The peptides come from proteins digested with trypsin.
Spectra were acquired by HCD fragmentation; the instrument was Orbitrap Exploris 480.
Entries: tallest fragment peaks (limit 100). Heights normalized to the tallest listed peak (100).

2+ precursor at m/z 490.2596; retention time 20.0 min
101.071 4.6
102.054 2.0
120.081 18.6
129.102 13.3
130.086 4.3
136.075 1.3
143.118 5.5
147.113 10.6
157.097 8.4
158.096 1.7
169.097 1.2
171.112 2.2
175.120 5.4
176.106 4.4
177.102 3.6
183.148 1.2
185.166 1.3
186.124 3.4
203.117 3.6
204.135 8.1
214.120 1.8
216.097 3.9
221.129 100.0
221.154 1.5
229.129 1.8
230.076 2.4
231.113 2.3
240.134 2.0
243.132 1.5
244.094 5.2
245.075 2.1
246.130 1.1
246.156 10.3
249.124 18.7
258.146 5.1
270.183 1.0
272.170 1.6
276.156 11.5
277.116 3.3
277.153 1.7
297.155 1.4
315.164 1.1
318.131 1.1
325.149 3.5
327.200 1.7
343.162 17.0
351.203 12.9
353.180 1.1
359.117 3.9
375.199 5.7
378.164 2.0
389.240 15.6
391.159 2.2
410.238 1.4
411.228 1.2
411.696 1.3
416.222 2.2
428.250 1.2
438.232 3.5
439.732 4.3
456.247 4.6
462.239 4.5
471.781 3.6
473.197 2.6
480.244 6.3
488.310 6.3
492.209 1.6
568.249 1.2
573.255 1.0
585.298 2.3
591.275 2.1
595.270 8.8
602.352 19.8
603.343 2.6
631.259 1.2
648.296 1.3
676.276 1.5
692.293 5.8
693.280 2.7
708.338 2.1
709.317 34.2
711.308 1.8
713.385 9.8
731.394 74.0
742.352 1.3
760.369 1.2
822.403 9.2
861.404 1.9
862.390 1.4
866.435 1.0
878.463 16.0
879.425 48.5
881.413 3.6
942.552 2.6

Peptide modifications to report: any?
None.

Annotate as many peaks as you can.
m/z 221.129: a_2
m/z 731.394: y_6
m/z 602.352: y_5
m/z 249.124: b_2
m/z 120.081: imm F
m/z 343.162: int ENV
m/z 878.463: y_7
m/z 389.240: y_3
m/z 129.102: y_1-H2O
m/z 276.156: y_2
m/z 147.113: y_1
m/z 713.385: y_6-H2O
m/z 488.310: y_4
m/z 244.094: int EN
m/z 258.146: y_2-H2O
m/z 456.247: int ENVI
m/z 439.732: y_7^2
m/z 130.086: y_1-NH3
m/z 216.097: int EN-CO
m/z 325.149: int ENV-H2O
m/z 186.124: int NV-CO
m/z 277.116: int FE
m/z 231.113: b_2-H2O
m/z 391.159: int FEN
m/z 591.275: b_5
m/z 378.164: b_3
m/z 102.054: imm E
m/z 214.120: int NV
m/z 492.209: b_4
m/z 243.132: int IE

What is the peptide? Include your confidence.
TFENVIEK
Match confidence: 0.99